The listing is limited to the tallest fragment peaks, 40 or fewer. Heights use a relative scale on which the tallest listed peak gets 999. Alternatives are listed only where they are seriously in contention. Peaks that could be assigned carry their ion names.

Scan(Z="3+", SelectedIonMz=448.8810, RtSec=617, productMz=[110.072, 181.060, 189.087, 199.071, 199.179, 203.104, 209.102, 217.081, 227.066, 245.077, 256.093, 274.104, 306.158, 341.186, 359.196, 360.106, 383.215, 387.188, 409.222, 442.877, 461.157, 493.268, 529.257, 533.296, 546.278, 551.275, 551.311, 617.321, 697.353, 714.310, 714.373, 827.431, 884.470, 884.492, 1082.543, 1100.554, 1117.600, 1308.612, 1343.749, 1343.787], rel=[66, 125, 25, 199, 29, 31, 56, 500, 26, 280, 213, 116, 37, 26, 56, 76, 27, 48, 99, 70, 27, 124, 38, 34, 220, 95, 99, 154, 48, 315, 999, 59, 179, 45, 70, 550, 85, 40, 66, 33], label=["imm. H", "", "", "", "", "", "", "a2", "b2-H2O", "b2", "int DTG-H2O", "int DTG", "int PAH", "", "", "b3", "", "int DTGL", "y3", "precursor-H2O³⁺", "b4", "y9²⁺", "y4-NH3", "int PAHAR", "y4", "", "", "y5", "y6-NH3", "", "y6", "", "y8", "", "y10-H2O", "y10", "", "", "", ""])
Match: DEDTGLPAHARY
Confidence in the match: 99%
Precursor error: +7.9 ppm
Explained intensity: 74%
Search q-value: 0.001
Protein match: Desmoglein-2 (DSG2, Q14126)
Measured neutral mass: 1343.621 Da
Residues whose order the peaks leave open: D1-E2, G5-L6, A10-Y12

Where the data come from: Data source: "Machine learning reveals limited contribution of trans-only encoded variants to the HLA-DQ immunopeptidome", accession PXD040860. The sample was taken from Homo sapiens. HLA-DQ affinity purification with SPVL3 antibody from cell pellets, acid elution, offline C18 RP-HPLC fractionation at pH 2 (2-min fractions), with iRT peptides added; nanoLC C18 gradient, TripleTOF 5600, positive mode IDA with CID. A protease was not used on the sample before the peptides were measured. Acquisition was done on TripleTOF 5600.